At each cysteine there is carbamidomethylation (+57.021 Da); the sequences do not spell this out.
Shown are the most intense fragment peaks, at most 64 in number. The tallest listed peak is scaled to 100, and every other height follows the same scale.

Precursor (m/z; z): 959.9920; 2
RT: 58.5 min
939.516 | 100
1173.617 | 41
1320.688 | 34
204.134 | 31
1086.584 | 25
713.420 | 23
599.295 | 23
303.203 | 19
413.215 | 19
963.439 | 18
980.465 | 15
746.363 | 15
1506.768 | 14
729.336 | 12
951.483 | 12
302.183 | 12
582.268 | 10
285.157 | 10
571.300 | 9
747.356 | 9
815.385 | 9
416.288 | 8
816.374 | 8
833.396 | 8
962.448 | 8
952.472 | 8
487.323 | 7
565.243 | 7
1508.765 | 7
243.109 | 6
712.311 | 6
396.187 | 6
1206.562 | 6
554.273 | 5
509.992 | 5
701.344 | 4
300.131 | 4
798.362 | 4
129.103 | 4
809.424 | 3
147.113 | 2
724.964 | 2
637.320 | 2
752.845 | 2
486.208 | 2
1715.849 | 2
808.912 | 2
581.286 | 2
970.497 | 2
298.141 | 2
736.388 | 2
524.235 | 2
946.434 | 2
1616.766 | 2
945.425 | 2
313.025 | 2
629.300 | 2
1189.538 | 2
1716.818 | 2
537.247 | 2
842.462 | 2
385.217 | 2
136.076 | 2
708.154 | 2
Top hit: LGNQWFSFPEPEALVGK 99%
Monoisotopic mass: 1917.9625 Da | Precursor mass error: +3.6 ppm | Protein: Ferredoxin-fold anticodon-binding domain-containing protein 1 (FDXACB1, Q9BRP7) | Position in protein: 212-228 | Taxon: Homo sapiens | Order not fixed by the main ion series: L1-N3, P11-E12
Ion assignments: 939.516 -> y9 | 1173.617 -> y11 | 1320.688 -> y12 | 204.134 -> y2 | 1086.584 -> y10 | 713.420 -> y7 | 599.295 -> b5 | 303.203 -> y3 | 413.215 -> b4 | 963.439 -> b8-NH3 | 980.465 -> b8 | 746.363 -> b6 | 1506.768 -> y13 | 729.336 -> b6-NH3 | 951.483 -> precursor-NH3(2+) | 582.268 -> b5-NH3 | 285.157 -> b3 | 571.300 -> a5 | 815.385 -> b7-H2O | 416.288 -> y4 | 816.374 -> b7-NH3 | 833.396 -> b7 | 962.448 -> b8-H2O | 952.472 -> a8 | 487.323 -> y5 | 243.109 -> int(NQ) | 396.187 -> b4-NH3 | 1206.562 -> b10 | 300.131 -> int(GNQ) | 129.103 -> y1-H2O | 147.113 -> y1 | 637.320 -> int(PEPEAL) | 486.208 -> int(GNQW) | 1715.849 -> b15 | 808.912 -> y14-H2O(2+) | 581.286 -> b5-H2O | 298.141 -> int(PEA) | 524.235 -> int(PEPEA) | 1616.766 -> b14 | 1189.538 -> b10-NH3 | 842.462 -> y8

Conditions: The sample under study is from Homo sapiens. The protein sample was treated with trypsin for digestion. Ion dissociation was performed by HCD.